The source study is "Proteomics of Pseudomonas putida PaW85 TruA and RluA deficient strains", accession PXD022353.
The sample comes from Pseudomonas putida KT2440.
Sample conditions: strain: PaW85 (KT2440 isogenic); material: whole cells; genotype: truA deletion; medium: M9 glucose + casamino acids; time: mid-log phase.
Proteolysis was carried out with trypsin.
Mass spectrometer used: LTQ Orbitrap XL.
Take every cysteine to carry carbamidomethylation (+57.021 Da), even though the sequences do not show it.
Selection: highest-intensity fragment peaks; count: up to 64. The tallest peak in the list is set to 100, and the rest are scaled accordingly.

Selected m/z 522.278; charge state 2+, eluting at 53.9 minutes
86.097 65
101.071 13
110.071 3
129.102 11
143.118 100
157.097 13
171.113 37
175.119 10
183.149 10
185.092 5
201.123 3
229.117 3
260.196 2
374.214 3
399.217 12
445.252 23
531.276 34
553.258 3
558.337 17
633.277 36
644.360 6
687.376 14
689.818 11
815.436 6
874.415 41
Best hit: LDQELAAQR
Confidence in the match: 0.99
Other candidates: n/a
Mods: none; Formula: C43H74N14O16; Monoisotopic mass: 1042.5407 Da; Intensity explained: 35%; From protein: Nuclease SbcCD subunit C (sbcC, Q88LB1); Position in protein: 383-391; Protein's organism: Pseudomonas putida
Identified fragments: 175.119: y1, 374.214: y3, 445.252: y4, 558.337: y5, 687.376: y6, 815.436: y7, 229.117: b2, 399.217: y7-H2O++, 201.123: a2, 86.097: imm L/I, 101.071: imm Q